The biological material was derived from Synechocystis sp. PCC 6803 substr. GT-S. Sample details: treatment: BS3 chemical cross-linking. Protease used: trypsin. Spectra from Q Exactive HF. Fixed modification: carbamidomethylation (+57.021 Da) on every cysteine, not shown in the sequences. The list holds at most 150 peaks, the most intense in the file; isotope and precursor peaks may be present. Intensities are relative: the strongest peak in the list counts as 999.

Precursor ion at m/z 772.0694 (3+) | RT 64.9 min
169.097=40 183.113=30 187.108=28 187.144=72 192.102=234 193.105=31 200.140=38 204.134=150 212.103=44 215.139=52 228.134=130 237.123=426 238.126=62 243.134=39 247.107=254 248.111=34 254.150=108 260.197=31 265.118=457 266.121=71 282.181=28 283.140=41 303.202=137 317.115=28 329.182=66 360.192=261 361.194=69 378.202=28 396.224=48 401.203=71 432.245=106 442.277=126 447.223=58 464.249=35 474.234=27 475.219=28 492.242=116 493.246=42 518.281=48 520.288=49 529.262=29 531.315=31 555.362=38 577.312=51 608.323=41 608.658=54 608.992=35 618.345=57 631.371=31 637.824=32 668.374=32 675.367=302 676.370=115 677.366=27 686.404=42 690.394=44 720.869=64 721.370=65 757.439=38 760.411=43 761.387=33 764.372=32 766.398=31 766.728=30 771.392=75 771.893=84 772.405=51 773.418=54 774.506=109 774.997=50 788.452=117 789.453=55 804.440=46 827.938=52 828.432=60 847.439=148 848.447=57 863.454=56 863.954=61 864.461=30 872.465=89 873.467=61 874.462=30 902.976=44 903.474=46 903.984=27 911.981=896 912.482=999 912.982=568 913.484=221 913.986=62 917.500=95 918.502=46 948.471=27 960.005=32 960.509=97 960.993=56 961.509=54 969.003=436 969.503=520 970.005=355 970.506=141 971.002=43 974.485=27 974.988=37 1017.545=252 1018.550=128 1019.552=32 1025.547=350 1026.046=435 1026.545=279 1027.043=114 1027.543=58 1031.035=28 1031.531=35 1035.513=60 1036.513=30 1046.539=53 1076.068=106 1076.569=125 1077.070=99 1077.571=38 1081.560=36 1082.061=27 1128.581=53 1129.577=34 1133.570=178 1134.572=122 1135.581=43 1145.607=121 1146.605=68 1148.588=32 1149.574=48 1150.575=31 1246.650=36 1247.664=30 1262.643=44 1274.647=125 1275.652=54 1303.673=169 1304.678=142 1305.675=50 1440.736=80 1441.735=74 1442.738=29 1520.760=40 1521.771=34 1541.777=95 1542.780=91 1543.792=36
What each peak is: y(2) +GK = 204.13, y(3) +V = 303.20, y(4) +E = 432.25, y(5) +V = 531.32, y(6) +S = 618.35, y(7) +G = 675.37, y(8) +I = 788.45, y(9) +E = 917.50, y(10) +E = 1046.54, y(11) +S = 1133.57, y(12) +I = 1246.65, y(13) +G = 1303.67, y(14) +H = 1440.74, y(14) 2+ = 720.87, y(15) +T = 1541.78, y(16) 2+ +I = 827.94, y(17) 2+ +A = 863.45, y(18) 2+ +P = 911.98, y(19) 2+ +N = 969.00, y(20) 2+ +I = 1025.55, y(21) 2+ +T = 1076.07, b(2) +YT = 265.12, b(3) +I = 378.20, b(4) +N = 492.24, y(2)-NH3 = 187.11, y(7)-H2O 2+ = 329.18, y(18)-H2O 2+ = 902.98, y(19)-H2O 2+ = 960.01, b(2)-H2O = 247.11, b(3)-H2O = 360.19, b(4)-H2O = 474.23, b(4)-NH3 = 475.22, a(2) = 237.12, a(4) = 464.25, prec-NH3 3+ = 766.40, internal-PA = 169.10, internal-TI-CO = 187.14, internal-IN-CO = 200.14, internal-NP = 212.10, internal-TI = 215.14, internal-IN = 228.13, internal-EI = 243.13, internal-PAI = 282.18, internal-NPA = 283.14, internal-INPA = 396.22, internal-PAITH = 520.29, internal-PAITHG = 577.31, a(2) M+1 = 238.13, b(2)-H2O M+1 = 248.11, b(2) M+1 = 266.12, b(3)-H2O M+1 = 361.19, b(4) M+1 = 493.25, y(7) M+1 = 676.37, y(14) 2+ M+1 = 721.37, prec-NH3 3+ M+1 = 766.73, y(8) M+1 = 789.45, y(16) 2+ M+1 = 828.43, y(17) 2+ M+1 = 863.95, y(17) 2+ M+2 = 864.46, y(18)-H2O 2+ M+1 = 903.47, y(18)-H2O 2+ M+2 = 903.98, y(18) 2+ M+1 = 912.48, y(18) 2+ M+2 = 912.98, y(18) 2+ M+3 = 913.48, y(9) M+1 = 918.50, y(19) 2+ M+1 = 969.50, y(19) 2+ M+2 = 970.01, y(19) 2+ M+3 = 970.51, y(20) 2+ M+1 = 1026.05, y(20) 2+ M+2 = 1026.55, y(20) 2+ M+3 = 1027.04, y(21) 2+ M+1 = 1076.57, y(21) 2+ M+2 = 1077.07, y(21) 2+ M+3 = 1077.57, y(11) M+1 = 1134.57, y(11) M+2 = 1135.58, y(12) M+1 = 1247.66, y(13) M+1 = 1304.68, y(13) M+2 = 1305.68, y(14) M+1 = 1441.74, y(14) M+2 = 1442.74, y(15) M+1 = 1542.78, y(15) M+2 = 1543.79
Best candidate: YTINPAITHGISEEIGSVEVGK, 99%
Mods: none
Molecular formula: C102H164N26O35
Precursor mass error: +0.5 ppm
Bonds covered: 20 of 21
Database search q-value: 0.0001
Species: Synechocystis sp.